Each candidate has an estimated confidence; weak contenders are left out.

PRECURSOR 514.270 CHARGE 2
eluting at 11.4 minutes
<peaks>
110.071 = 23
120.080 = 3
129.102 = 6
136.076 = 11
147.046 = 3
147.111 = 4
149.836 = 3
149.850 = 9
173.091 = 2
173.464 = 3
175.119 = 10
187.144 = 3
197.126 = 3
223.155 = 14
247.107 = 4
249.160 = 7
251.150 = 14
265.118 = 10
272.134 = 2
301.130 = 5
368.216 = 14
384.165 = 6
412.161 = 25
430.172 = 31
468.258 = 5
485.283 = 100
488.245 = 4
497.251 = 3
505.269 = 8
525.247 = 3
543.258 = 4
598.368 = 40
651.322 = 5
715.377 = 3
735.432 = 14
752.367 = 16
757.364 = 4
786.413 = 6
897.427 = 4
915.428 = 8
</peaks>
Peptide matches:
#1 EYHLPVNR (0.99)
Modified residues: none | Molecular formula: C46H70N14O13 | Calculated mass: 1026.5247 Da | Bond coverage: 4 of 7 | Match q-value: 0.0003 | Taxon: Mus musculus | Measured neutral mass: 1026.525 Da | Stretches of unproven order: E1-Y2, P5-N7
Peak annotations:
175.119: y1 +R
485.283: y4 +PVN
598.368: y5 +L
735.432: y6 +H
368.216: y6 2+
430.172: b3 +EYH
543.258: b4 +L
272.134: b4 2+
468.258: y4-NH3
412.161: b3-H2O
525.247: b4-H2O
265.118: a2
505.269: parent-H2O 2+
223.155: int HL-CO
251.150: int HL
301.130: int YH
110.071: immonium H
136.076: immonium Y

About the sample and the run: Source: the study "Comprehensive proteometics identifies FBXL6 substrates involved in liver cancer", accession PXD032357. The sample derives from Mus musculus. Recorded for this sample: material: liver tissue; health: normal tissue. Enzyme used for proteolysis: trypsin. Spectra were recorded on Orbitrap Fusion using HCD fragmentation.